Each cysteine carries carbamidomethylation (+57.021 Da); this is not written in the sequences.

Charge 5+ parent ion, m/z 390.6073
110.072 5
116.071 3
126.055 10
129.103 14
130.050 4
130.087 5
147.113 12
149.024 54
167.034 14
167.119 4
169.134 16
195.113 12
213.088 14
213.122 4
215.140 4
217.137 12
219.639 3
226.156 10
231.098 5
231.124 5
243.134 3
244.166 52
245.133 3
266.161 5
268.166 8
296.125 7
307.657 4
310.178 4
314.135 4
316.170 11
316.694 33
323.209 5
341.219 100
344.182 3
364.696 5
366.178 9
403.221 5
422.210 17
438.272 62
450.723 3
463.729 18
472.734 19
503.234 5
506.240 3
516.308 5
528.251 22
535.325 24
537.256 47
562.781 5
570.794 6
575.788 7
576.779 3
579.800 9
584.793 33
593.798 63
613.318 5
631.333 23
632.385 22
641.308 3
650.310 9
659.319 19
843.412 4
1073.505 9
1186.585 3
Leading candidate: KHHLDPDTELMPPPPPK
How sure: high, 99%
Molecular formula: C88H137N23O25S | Precursor error: +6.4 ppm | Explained intensity: 83% | From protein: mRNA-capping enzyme (RNGTT, O60942) | Protein positions: 575-591 | Species: Homo sapiens
Fragment matches: y(3) 341.219, b(10) 2+ 593.798, y(4) 438.272, y(2) 244.166, b(9) 2+ 537.256, b(10)-H2O 2+ 584.793, y(6) 2+ 316.694, y(5) 535.325, b(5) 631.333, b(9)-H2O 2+ 528.251, y(6) 632.385, b(8) 2+ 472.734, b(11) 2+ 659.319, b(8)-H2O 2+ 463.729, b(7) 2+ 422.210, int(DP) 213.088, y(1)-H2O 129.103, int(LM-CO) 217.137, int(PP) 195.113, y(1) 147.113, b(5) 2+ 316.170, y(2)-H2O 226.156, int(HLD) 366.178, b(9) 1073.505, b(11)-H2O 2+ 650.310, y(5) 2+ 268.166, int(PDT-H2O) 296.125, b(6) 2+ 364.696, b(2) 266.161, b(5)-H2O 613.318, y(1)-NH3 130.087, y(3)-H2O 323.209, imm H 110.072, b(4) 516.308, b(3) 403.221, int(HHLD) 503.234, int(TE) 231.098, b(5)-NH3 2+ 307.657, int(PP-CO) 167.119, b(7) 843.412, int(EL-CO) 215.140, int(PDT) 314.135, int(LM) 245.133, b(10) 1186.585, int(TEL) 344.182, int(EL) 243.134, y(4) 2+ 219.639

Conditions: organism=Homo sapiens. enzyme=trypsin. The data were collected using HCD fragmentation.